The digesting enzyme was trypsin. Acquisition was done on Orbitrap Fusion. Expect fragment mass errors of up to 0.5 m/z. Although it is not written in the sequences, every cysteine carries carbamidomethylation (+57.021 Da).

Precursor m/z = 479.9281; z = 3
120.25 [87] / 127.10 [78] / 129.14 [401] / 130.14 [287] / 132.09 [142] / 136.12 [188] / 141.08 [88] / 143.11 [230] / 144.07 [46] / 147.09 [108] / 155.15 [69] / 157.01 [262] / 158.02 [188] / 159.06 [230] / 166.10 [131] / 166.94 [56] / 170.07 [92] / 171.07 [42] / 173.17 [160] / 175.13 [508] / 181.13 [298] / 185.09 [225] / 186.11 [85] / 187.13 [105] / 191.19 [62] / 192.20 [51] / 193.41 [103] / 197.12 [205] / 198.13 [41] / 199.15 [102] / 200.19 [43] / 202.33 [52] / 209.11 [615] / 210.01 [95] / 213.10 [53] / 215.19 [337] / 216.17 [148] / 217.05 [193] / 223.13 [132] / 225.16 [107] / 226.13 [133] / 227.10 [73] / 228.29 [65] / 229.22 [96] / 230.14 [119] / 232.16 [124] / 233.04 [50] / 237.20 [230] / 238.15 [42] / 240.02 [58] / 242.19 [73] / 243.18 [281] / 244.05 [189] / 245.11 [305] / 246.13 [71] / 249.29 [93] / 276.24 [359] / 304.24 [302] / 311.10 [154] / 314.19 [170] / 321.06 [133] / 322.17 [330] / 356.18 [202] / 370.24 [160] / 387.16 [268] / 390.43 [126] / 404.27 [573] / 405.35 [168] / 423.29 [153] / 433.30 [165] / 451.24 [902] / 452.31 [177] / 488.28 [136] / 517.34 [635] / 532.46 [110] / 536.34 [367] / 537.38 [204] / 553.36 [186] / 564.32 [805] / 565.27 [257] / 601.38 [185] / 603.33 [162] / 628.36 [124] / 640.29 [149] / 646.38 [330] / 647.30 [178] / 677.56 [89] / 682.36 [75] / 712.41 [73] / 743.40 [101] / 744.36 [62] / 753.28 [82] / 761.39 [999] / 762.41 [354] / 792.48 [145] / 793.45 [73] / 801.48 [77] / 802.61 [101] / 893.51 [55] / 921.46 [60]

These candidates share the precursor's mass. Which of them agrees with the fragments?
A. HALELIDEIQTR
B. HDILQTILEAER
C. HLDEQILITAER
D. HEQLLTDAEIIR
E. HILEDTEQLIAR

HALELIDEIQTR, option A. Match counts for b and y ions: 15 for A, 6 for B, 5 for C, 4 for D and 4 for E.

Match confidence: very strong
Annotation:
mz,ion
175.13,y1
181.13,a2
191.19,b2-H2O
209.11,b2
226.13,b4++
276.24,y2
322.17,b3
404.27,y3
405.35,y3 isotope
423.29,a4
451.24,b4
452.31,b4 isotope
517.34,y4
564.32,b5
565.27,b5 isotope
628.36,y5-H2O
646.38,y5
647.30,y5 isotope
761.39,y6
762.41,y6 isotope
792.48,b7
793.45,b7 isotope
921.46,b8